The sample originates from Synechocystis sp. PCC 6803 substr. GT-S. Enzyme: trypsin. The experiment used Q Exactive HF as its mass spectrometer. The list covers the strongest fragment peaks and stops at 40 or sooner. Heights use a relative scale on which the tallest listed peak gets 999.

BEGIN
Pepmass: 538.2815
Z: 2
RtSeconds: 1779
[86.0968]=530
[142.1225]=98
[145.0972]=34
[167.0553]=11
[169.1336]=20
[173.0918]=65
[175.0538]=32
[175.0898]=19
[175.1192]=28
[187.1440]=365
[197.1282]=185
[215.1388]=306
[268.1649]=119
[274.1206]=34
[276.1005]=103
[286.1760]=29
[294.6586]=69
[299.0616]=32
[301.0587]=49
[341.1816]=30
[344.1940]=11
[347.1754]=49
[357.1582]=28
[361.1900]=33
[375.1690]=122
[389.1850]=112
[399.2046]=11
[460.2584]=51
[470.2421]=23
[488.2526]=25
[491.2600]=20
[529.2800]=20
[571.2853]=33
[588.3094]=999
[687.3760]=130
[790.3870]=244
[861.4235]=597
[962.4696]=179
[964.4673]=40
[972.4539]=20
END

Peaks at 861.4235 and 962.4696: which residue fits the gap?
A residue mass of 101.0477, that of threonine (T), matches the observed gap of 101.0461.

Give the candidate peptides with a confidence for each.
ITACVPSQTR
Conf.: very strong, 99%

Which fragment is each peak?
y1 (175.1192), y4 (491.2600), y5 (588.3094), y5 2+ (294.6586), y6 (687.3760), y6 2+ (344.1940), y7 (790.3870), y8 (861.4235), y9 (962.4696), b2 (215.1388), b3 (286.1760), b4 (389.1850), b5 (488.2526), y5-NH3 (571.2853), b2-H2O (197.1282), b3-H2O (268.1649), b5-H2O (470.2421), a2 (187.1440), a4 (361.1900), a5 (460.2584), precursor-H2O 2+ (529.2800), int(TA-CO) (145.0972), int(TA) (173.0918), int(AC) (175.0538), int(ACV) (274.1206), int(TAC) (276.1005), int(TACV) (375.1690), imm. L/I (86.0968)